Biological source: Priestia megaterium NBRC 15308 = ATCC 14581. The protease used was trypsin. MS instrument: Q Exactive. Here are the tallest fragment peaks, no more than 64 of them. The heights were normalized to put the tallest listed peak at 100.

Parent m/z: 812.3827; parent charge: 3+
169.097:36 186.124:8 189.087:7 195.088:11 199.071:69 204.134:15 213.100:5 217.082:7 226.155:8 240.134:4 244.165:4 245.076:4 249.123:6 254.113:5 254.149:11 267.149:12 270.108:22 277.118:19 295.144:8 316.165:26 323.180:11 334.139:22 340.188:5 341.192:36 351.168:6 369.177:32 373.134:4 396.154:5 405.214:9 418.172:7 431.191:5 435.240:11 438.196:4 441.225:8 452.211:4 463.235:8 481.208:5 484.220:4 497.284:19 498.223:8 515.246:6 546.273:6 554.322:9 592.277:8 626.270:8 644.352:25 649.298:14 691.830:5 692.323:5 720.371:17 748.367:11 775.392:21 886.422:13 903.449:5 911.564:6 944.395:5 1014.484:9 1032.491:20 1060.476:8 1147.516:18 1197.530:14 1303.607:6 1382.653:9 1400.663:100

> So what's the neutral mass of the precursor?
It comes to 2434.126 Da, via (m/z − 1.00728) × 3.

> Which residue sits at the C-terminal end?
K (lysine).

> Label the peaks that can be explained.
204.134	y(2)+ +GK
341.192	y(3)+ +H
497.284	y(5)+ +GV
644.352	y(6)+ +F
775.392	y(7)+ +M
903.449	y(8)+ +Q
1032.491	y(9)+ +E
1147.516	y(10)+ +D
1303.607	y(12)+ +GV
1400.663	y(13)+ +P
217.082	b(2)+ +DT
186.124	y(2)-H2O+
323.180	y(3)-H2O+
886.422	y(8)-NH3+
1014.484	y(9)-H2O+
1382.653	y(13)-H2O+
691.830	y(13)-H2O++
692.323	y(13)-NH3++
199.071	b(2)-H2O+
270.108	b(3)-H2O+
438.196	b(5)-H2O+
189.087	a(2)+
169.097	int(AP)
195.088	int(HG)
240.134	int(APA)
245.076	int(DE)
249.123	int(FE-CO)
254.149	int(GVP)
267.149	int(FF-CO)
277.118	int(FE)
295.144	int(FF)
316.165	int(PAF)
334.139	int(FEG)
369.177	int(PGVD)
373.134	int(DEQ)
441.225	int(FGVH)
463.235	int(PAFF)
481.208	int(FFEG)
498.223	int(PGVDE)
592.277	int(PAFFE)
649.298	int(PAFFEG)

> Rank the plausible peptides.
DTAPAFFEGVPGVDEQMFGVHGK (prob. 0.99)

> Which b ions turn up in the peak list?
b2.

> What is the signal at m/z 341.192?
The peak at m/z 341.192 is assigned to y(3)+, which represents the last 3 residues (HGK), charge 1+.

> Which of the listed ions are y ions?
y2, y3, y5, y6, y7, y8, y9, y10, y12 and y13.